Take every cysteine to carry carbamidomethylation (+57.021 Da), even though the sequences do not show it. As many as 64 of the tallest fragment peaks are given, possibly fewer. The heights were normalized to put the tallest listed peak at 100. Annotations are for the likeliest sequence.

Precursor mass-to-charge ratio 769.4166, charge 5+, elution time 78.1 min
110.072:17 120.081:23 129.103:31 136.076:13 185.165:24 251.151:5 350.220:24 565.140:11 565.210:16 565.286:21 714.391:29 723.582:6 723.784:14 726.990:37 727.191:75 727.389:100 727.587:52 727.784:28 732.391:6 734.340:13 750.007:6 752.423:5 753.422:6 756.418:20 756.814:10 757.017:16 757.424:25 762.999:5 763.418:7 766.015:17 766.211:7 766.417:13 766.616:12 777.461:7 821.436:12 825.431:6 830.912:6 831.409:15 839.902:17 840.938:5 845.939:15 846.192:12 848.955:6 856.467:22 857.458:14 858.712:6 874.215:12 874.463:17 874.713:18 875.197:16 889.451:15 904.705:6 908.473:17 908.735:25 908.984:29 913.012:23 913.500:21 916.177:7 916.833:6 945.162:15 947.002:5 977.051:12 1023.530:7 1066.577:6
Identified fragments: 825.431 y6; 756.418 y12++; 856.467 y14++ +AE; 913.012 y15++ +L; 977.051 y16++ +K; 726.990 y32^5; 350.220 b3 +VIH; 777.461 b7; 839.902 b16++; 889.451 b17++ +V; 1066.577 b20++ +LKL; 830.912 b16-H2O++; 831.409 b16-NH3++; 185.165 a2; 766.015 prec-NH3^5; 110.072 immonium H; 136.076 immonium Y; 727.191 y32^5 isotope; 727.389 y32^5 2nd isotope; 727.587 y32^5 3rd isotope; 766.211 prec-NH3^5 isotope; 766.417 prec-NH3^5 2nd isotope; 766.616 prec-NH3^5 3rd isotope
Peptide call: VIHLSNLPHSGYSDSAVLKLAEPYGKIKNYILM[Oxidation]R, probability 0.90
Modifications: oxidation on M33 | Share of listed intensity explained: 49% | Cleavages seen: 10 of 33 | Source protein: Matrin-3 (MATR3, P43243) | Location: 497-530 | Observed mass: 3842.047 Da

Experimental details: This sample is of Homo sapiens origin. The sample: strain: Jurkat; extract: K-GG peptide immunoprecipitation; method: SILAC triple labelling (light/medium/heavy), basic reversed-phase fractionation; fraction: basic reversed-phase fraction 4. Proteins were proteolysed with trypsin. Peptides were fragmented with HCD.